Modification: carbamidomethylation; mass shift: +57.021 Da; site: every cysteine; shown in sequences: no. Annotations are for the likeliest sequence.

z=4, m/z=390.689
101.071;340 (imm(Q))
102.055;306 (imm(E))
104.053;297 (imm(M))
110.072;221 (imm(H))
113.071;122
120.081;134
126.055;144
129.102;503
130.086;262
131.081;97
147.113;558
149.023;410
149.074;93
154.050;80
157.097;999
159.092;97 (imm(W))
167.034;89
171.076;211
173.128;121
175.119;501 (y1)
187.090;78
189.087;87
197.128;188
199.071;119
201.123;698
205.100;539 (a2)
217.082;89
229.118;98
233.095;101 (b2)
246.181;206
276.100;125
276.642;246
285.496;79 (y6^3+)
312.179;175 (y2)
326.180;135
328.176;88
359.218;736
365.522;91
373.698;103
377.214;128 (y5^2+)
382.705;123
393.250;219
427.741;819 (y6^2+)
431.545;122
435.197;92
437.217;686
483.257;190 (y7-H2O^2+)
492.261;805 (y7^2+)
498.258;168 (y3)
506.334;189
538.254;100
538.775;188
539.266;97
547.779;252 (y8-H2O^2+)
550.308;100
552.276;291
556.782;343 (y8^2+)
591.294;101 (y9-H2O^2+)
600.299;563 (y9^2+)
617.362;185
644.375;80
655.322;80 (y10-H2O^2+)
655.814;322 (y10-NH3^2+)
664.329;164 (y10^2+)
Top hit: TMQSEETRVWHR
Estimated confidence: 99%
Alternative assignments: nothing close
Modifications: none
Elemental formula: C65H102N22O21S
Monoisotopic mass: 1558.7311 Da
Matched intensity: 41%
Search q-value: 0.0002
Measured neutral mass: 1558.727 Da

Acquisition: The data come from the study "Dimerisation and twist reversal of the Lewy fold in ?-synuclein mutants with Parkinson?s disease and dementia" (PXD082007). Sampled organism(s): Homo sapiens. Recorded for this sample: material: brain; extract: sarkosyl-insoluble fraction; method: label-free LC-MS/MS, Q Exactive Plus. The digesting enzyme was trypsin. Peptide fragmentation: HCD.